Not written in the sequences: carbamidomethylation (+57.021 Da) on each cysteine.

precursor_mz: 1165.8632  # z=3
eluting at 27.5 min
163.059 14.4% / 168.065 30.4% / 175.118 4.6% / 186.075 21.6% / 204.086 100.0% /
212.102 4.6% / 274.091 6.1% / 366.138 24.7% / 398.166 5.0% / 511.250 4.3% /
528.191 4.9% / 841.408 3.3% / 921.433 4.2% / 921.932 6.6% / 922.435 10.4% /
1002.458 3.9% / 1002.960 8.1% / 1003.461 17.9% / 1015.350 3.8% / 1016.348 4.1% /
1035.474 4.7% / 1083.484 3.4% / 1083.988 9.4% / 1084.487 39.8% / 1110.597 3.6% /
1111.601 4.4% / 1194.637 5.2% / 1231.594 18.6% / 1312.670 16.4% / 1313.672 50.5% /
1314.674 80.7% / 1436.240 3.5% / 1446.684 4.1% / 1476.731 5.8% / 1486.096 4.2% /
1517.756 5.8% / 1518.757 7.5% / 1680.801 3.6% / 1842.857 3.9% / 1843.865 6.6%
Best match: PNEGIPHSSQTQEQDCLQSQPVSNNEEMAIK 0.60
Neutral mass: 3494.568 Da
Peak annotations:
b2	212.102
b4	398.166
b5	511.250
y9	1035.474
y11	1231.594
y13	1446.684

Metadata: The digesting enzyme was trypsin. MS/MS fragmentation: HCD.